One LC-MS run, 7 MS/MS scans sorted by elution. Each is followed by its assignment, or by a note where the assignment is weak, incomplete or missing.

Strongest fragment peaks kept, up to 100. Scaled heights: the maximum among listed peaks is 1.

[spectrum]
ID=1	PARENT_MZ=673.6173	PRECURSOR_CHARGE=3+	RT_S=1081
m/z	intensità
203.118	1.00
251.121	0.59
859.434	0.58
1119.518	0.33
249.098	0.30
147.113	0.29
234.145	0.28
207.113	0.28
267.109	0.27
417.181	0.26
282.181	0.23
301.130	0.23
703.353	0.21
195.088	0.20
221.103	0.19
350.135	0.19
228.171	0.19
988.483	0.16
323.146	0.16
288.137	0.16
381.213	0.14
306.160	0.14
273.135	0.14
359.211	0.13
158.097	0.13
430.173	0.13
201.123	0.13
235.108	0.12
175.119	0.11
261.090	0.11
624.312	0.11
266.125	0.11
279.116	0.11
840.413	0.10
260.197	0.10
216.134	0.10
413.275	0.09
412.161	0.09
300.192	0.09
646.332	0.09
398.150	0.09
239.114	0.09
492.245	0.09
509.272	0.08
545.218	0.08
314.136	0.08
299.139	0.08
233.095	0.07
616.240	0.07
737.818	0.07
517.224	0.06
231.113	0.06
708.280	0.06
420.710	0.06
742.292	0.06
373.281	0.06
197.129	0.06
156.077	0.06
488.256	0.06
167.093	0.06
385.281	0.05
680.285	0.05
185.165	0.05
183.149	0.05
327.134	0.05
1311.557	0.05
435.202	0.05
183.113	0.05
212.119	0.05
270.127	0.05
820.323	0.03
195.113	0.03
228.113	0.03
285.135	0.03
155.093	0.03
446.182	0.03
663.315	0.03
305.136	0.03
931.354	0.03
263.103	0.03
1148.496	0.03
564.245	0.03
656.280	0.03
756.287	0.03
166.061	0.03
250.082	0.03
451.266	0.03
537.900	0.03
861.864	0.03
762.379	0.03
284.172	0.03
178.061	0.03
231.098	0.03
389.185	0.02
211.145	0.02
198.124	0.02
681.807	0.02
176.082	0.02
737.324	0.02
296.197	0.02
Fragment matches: none
Call: none found

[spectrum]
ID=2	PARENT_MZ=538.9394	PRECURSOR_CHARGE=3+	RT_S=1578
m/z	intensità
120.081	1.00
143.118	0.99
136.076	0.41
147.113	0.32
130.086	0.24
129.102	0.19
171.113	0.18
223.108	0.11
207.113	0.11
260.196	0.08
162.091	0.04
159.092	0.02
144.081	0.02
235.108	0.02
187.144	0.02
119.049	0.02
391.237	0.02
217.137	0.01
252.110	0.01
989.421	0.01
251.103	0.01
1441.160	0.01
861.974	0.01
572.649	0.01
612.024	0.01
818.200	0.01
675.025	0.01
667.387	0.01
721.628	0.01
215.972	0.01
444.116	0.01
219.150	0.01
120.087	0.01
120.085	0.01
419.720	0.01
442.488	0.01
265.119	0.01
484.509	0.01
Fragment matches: y(1) at 147.113, y(2) at 260.196, y(3) at 391.237, y(5) at 667.387, b(2) at 171.113, y(1)-H2O at 129.102, y(1)-NH3 at 130.086, a(2) at 143.118, internal FS-CO at 207.113, internal SY-CO at 223.108, internal FS at 235.108, internal SY at 251.103, internal NH at 252.110, F immonium at 120.081, Y immonium at 136.076
Call: AVFSYENHLYMIK 85%
Calculated monoisotopic mass: 1613.7912 Da | Share of listed intensity explained: 92% | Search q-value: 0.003 | Termini: one end was not made by the enzyme | Residues the ladder does not order: A1-V2, F3-H8, L9-Y10

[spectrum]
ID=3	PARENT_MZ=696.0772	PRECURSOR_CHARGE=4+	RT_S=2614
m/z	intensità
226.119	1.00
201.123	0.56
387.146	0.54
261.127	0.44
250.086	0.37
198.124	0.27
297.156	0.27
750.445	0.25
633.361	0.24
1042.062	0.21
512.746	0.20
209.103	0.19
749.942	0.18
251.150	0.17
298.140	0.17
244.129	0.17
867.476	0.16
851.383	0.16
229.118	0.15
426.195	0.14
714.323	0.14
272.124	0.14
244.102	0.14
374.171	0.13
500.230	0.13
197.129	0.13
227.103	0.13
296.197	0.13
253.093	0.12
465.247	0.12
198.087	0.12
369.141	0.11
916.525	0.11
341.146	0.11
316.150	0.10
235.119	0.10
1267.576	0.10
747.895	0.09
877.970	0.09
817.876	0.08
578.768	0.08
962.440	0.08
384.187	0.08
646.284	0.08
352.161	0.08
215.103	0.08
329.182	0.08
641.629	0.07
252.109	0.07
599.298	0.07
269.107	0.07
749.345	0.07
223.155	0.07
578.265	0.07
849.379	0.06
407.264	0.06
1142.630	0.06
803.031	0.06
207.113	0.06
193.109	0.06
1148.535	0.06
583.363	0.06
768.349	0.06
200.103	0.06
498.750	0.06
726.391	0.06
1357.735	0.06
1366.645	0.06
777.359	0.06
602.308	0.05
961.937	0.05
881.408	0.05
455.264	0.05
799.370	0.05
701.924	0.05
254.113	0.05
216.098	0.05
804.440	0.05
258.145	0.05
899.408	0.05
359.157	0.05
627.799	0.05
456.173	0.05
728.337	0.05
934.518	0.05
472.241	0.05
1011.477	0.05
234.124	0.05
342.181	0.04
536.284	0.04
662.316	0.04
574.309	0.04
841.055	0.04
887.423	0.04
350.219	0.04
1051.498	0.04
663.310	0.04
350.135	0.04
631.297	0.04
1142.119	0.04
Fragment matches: y(2) at 250.086, y(3) at 387.146, y(4) at 500.230, y(5) at 599.298, y(6) at 714.323, y(7) at 851.383, y(7)++ at 426.195, y(9) at 1051.498, y(11) at 1267.576, y(12) at 1366.645, y(13)++ at 749.345, y(14)++ at 817.876, y(20)++ at 1148.535, y(22)+++ at 841.055, b(2) at 261.127, b(19)+++ at 728.337, b(2)-CH4SO at 197.129, internal PQA at 297.156, internal VSE-H2O at 298.140, internal VSE at 316.150, internal SFD at 350.135, internal VLH at 350.219, internal VHD at 352.161, internal PQAS at 384.187, internal HDVL at 465.247, internal PQASFD at 646.284
Call: IM[+15.9949]PQASFDQLHMVSETVHDVLHAC[+57.0215] 99%
Calculated monoisotopic mass: 2780.2720 Da | Share of listed intensity explained: 31% | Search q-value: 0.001 | Termini: one end was not made by the enzyme | Residues the ladder does not order: I1-M2, P3-Q4, A5-L10, S14-E15, T16-V17, A23-C24

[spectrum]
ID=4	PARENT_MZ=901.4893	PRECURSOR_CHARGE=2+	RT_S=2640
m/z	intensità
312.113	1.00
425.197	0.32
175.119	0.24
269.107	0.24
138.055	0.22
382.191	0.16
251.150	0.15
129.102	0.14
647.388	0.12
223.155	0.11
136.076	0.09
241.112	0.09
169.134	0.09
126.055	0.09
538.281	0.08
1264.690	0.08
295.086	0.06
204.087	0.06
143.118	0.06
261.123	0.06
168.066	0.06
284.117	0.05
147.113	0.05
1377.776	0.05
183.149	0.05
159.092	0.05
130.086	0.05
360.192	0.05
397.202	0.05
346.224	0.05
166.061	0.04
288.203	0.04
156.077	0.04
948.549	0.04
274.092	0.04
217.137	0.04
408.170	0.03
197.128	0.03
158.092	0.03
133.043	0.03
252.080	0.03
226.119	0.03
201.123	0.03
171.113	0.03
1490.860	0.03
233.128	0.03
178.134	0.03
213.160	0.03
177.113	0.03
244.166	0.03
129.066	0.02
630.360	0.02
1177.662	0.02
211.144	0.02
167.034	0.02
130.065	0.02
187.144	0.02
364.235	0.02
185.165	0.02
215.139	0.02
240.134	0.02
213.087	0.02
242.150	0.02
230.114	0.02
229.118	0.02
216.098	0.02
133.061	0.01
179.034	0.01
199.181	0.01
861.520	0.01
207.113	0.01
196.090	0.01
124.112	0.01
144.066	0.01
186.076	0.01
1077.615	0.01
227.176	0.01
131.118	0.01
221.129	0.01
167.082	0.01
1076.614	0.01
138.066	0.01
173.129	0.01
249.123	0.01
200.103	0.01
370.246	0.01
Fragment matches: y(1) at 175.119, y(2) at 288.203, y(5) at 647.388, y(7) at 861.520, y(8) at 948.549, y(9) at 1076.614, y(10) at 1177.662, y(11) at 1264.690, y(12) at 1377.776, y(13) at 1490.860, b(2) at 312.113, b(3) at 425.197, b(4) at 538.281, y(1)-NH3 at 158.092, y(3)-NH3 at 370.246, y(5)-NH3 at 630.360, a(2) at 284.117, a(3) at 397.202, internal LS-CO at 173.129, internal IP-CO at 183.149, internal VL-CO at 185.165, internal TI-CO at 187.144, internal TI-H2O at 197.128, internal LL-CO at 199.181, internal LS at 201.123, internal IP at 211.144, internal VL at 213.160, internal TI at 215.139, internal QS at 216.098, internal HL-CO at 223.155, internal LL at 227.176, internal TQ at 230.114, internal PY-CO at 233.128, internal HL at 251.150, internal PY at 261.123, internal PYV at 360.192, internal HLL at 364.235, Y immonium at 136.076, y(9) isotope at 1077.615
Call: [+43.0058]-MHLLSTQSTIPYVLR 85%
Calculated monoisotopic mass: 1800.9556 Da | Share of listed intensity explained: 59% | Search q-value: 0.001 | Residues the ladder does not order: M1-H2, T9-I10, P11-V13

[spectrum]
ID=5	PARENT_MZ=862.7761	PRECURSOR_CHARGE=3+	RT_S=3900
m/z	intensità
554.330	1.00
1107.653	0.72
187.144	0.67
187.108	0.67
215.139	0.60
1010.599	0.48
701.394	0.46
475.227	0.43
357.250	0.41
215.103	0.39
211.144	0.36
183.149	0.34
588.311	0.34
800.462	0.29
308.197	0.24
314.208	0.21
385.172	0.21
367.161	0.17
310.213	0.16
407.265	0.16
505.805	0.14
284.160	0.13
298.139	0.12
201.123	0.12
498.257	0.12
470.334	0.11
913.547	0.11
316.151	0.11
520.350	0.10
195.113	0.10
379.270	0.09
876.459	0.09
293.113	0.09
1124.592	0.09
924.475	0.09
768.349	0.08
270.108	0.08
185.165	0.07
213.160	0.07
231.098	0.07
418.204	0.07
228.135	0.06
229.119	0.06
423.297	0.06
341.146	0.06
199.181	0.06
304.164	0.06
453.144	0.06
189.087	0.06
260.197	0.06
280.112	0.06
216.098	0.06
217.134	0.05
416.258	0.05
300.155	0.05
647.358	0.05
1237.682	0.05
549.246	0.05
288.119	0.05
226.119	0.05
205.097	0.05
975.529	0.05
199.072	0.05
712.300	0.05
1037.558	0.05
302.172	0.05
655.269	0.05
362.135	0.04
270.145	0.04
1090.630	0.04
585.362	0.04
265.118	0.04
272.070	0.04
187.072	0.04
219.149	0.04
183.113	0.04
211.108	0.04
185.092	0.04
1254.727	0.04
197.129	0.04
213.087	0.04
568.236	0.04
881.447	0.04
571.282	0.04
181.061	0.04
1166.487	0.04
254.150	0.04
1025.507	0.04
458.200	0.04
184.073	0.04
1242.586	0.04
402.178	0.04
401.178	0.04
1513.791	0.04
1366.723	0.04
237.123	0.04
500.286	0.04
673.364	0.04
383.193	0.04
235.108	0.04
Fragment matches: y(2) at 304.164, y(3) at 418.204, y(4) at 475.227, y(5) at 588.311, y(6) at 701.394, y(7) at 800.462, y(8) at 913.547, y(9) at 1010.599, y(9)++ at 505.805, y(10) at 1107.653, y(10)++ at 554.330, y(11) at 1254.727, b(2) at 215.139, b(3) at 314.208, y(3)-NH3 at 401.178, y(4)-NH3 at 458.200, y(5)-NH3 at 571.282, y(10)-NH3 at 1090.630, b(2)-H2O at 197.129, b(5)-H2O at 500.286, b(6)-H2O at 647.358, b(10)-H2O at 1025.507, a(2) at 187.144, internal PL-CO at 183.149, internal IV-CO at 185.165, internal PP at 195.113, internal FG at 205.097, internal PL at 211.144, internal IV at 213.160, internal GGT at 216.098, internal TY-CO at 237.123, internal TY at 265.118, internal YE at 293.113, internal PPL at 308.197, internal PLV at 310.213, internal PPLV at 407.265, internal PLVL at 423.297, internal YEC[+57.0215] at 453.144, internal PPLVL at 520.350
Call: TIVFGFGGTYEC[+57.0215]FPPLVLIGNER 99%
Calculated monoisotopic mass: 2585.2988 Da | Share of listed intensity explained: 61% | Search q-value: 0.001 | Termini: one end was not made by the enzyme | Residues the ladder does not order: T1-I2, F4-C12, E22-R23

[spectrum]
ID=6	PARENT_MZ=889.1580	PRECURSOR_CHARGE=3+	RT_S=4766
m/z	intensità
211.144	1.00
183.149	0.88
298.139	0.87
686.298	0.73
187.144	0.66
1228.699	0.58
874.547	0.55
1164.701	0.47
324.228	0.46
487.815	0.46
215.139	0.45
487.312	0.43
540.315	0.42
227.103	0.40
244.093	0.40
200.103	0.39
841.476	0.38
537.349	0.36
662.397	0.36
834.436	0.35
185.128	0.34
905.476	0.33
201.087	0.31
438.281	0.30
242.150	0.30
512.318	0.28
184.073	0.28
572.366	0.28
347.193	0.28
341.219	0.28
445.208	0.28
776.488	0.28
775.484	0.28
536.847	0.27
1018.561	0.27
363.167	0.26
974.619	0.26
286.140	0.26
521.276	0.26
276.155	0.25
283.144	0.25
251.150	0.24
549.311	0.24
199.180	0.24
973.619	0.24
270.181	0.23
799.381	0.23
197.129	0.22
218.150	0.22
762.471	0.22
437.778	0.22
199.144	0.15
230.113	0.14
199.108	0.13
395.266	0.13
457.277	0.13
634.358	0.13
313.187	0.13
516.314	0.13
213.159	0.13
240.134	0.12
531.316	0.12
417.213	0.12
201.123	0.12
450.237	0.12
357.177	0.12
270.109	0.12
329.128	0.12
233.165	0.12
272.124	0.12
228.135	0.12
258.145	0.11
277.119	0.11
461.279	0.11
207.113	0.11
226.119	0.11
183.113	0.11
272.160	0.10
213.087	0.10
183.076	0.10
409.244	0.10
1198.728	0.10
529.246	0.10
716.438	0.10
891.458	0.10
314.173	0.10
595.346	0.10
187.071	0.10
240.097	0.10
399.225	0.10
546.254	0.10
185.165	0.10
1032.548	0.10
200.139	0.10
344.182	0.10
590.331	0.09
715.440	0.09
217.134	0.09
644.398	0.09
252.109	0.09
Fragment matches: y(4) at 450.237, y(5) at 521.276, y(6) at 634.358, y(8) at 834.436, y(9) at 905.476, y(10) at 1018.561, y(12) at 1228.699, b(2) at 185.128, b(3) at 313.187, b(5) at 540.315, y(5)-CH4SO at 457.277, y(9)-CH4SO at 841.476, y(12)-CH4SO at 1164.701, a(5) at 512.318
Call: LAQNLPDSTLGDLVPLIAEALAM[+15.9949]GVK 90%
Calculated monoisotopic mass: 2664.4408 Da | Share of listed intensity explained: 17% | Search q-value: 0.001 | Termini: one end was not made by the enzyme | Residues the ladder does not order: L1-A2, N4-L5, P6-V14, P15-L16, E19-A20, M23-K26

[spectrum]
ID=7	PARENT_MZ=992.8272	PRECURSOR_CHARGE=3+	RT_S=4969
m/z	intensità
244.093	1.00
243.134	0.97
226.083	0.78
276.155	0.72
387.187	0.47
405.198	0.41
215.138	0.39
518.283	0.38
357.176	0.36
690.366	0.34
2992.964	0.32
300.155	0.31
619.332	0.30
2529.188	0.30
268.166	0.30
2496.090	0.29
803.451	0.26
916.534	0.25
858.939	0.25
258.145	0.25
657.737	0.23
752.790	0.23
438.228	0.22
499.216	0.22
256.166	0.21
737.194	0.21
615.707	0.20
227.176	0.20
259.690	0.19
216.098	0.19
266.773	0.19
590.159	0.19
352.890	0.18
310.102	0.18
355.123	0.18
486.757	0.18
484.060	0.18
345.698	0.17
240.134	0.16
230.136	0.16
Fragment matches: y(2) at 276.155, y(3) at 405.198, y(4) at 518.283, y(5) at 619.332, y(6) at 690.366, y(7) at 803.451, y(8) at 916.534, y(2)-H2O at 258.145, y(3)-H2O at 387.187, b(6)-H2O at 499.216, internal IAA at 256.166, internal LDA at 300.155, internal DQI at 357.176
Call: GVSN[+0.9840]GTNFDQIAALENELDALIATIEEK 80% / GVSNGTNFDQIAALEN[+0.9840]ELDALIATIEEK 5%

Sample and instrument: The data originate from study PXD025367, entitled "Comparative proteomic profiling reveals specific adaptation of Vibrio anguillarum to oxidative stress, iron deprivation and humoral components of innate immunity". Cultures in LB with 2% salt (LBs20) at 25°C harvested at several OD600 values or grown in M9va with salmon serum; pellet and secretome separated, bead homogenization, TCA precipitation, trypsin digestion, nanoLC-MS/MS on Ultimate 3000 with Q Exactive. The sample: organism: Vibrio anguillarum. The proteins had been digested by trypsin. How were the spectra acquired? On Q Exactive, using HCD.